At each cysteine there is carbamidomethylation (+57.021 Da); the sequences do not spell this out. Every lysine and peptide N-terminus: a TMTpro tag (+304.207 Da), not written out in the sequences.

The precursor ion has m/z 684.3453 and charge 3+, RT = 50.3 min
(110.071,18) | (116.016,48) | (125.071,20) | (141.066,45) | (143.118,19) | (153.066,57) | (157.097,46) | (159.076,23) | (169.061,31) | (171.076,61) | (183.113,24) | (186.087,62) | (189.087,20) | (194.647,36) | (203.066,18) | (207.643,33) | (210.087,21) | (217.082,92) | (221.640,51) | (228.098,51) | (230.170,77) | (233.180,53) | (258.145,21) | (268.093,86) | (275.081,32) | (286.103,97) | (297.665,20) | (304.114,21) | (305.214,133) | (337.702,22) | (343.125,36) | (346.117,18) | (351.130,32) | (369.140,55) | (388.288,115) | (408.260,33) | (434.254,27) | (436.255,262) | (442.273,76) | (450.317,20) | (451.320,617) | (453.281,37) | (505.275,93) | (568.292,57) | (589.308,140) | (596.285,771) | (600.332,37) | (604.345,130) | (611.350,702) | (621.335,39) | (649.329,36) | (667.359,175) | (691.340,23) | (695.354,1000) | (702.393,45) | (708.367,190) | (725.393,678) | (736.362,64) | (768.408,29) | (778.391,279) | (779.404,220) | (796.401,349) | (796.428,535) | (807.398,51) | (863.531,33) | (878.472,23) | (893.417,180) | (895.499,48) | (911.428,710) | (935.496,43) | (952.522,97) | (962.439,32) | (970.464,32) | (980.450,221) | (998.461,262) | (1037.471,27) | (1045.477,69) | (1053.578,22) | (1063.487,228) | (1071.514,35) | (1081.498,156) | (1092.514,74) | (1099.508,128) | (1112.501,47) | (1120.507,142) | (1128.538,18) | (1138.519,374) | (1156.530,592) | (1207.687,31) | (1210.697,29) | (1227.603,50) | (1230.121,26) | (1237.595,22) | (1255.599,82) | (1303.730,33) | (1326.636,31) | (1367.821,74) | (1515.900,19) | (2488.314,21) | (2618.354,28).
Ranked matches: {"MCVTDSTGVANCK": "99%"}
Mods: only the fixed ones; Elemental formula: C71[13C]14H145N19[15N]4O28S3; Mass error: -0.1 ppm; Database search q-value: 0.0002; Protein: Claudin 10 (Predicted), isoform CRA_a (Cldn10, A6HUG9); Position in protein: 107-119; Stretches of unproven order: none
Identified fragments:
695.354 b_3
596.285 b_2
911.428 b_5
611.350 y_2
725.393 y_3
451.320 y_1
1156.530 b_8
796.428 y_4
1138.519 b_8-H2O
796.401 b_4
778.391 b_4-H2O
998.461 b_6
436.255 b_1
980.450 b_6-H2O
779.404 y_4-NH3
708.367 y_3-NH3
893.417 b_5-H2O
667.359 a_3
1081.498 b_7-H2O
305.214 intact tag
1099.508 b_7
286.103 internal TDS-H2O
952.522 y_6
217.082 internal TD
1255.599 b_9
186.087 internal AN
171.076 internal ST-H2O
568.292 a_2
1227.603 a_9
895.499 y_5
157.097 internal GV
141.066 internal TG-H2O
935.496 y_6-NH3
1071.514 a_7
408.260 a_1
275.081 internal NC
970.464 a_6
1326.636 b_10
768.408 a_4
878.472 y_5-NH3
159.076 internal TG
1237.595 b_9-H2O
1053.578 y_7
258.145 internal TGV
304.114 internal TDS
297.665 y_2-NH3 2+
189.087 internal ST
203.066 internal DS
1128.538 a_8
346.117 internal ANC

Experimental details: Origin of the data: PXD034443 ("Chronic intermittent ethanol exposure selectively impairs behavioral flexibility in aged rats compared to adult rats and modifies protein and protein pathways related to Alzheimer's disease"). Organism(s): Rattus norvegicus. Recorded for this sample: material: hippocampus; time: aged (70 weeks old at start); tmt mix: ethanol gavage and water gavage rats; fraction: 4. The peptides result from digestion with trypsin. The data come from Q Exactive HF.